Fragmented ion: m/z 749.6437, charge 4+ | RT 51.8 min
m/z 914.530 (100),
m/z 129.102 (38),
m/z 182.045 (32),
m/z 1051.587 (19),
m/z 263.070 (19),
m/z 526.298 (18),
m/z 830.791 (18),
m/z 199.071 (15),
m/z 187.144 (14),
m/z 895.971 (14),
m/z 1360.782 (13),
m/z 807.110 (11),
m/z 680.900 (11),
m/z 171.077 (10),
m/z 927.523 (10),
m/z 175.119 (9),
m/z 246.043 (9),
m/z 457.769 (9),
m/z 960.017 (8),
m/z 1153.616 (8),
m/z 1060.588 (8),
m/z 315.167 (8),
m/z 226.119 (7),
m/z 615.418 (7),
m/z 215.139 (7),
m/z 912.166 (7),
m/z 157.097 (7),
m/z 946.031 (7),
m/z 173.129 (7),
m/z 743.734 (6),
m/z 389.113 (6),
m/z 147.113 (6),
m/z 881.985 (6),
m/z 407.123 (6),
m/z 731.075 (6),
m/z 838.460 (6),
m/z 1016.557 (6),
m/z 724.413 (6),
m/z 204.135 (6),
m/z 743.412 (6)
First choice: DM[Oxidation]GSVALDAGTAKDSLSPVLHPSDLILTR
Confidence: near certain, 99%
Elemental formula: C128H215N35O45S
Calculated monoisotopic mass: 2994.5332 Da
Precursor error: +4.2 ppm
Share of listed intensity explained: 64%
Protein's organism: Homo sapiens
Assignments:
ion	m/z
y1	175.119
y5	615.418
y8	914.530
y8++	457.769
y9	1051.587
y9++	526.298
y12	1360.782
y12++	680.900
y13++	724.413
y16++	881.985
y17++	946.031
y20++	1060.588
y21+++	731.075
y22++	1153.616
y23+++	807.110
y24+++	830.791
b2	263.070
b4	407.123
b2-CH4SO	199.071
b4-H2O	389.113
int(LT-CO)	187.144
int(LT)	215.139
int(AKD)	315.167

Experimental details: The material is from Homo sapiens. The sample: clinical group: histologically normal; time: fetal; material: testis; extract: basic reversed-phase peptide fractionation; method: basic reversed-phase fractionation, LTQ Orbitrap Elite; fraction: 23. The proteins had been digested by trypsin. Fragmentation | HCD.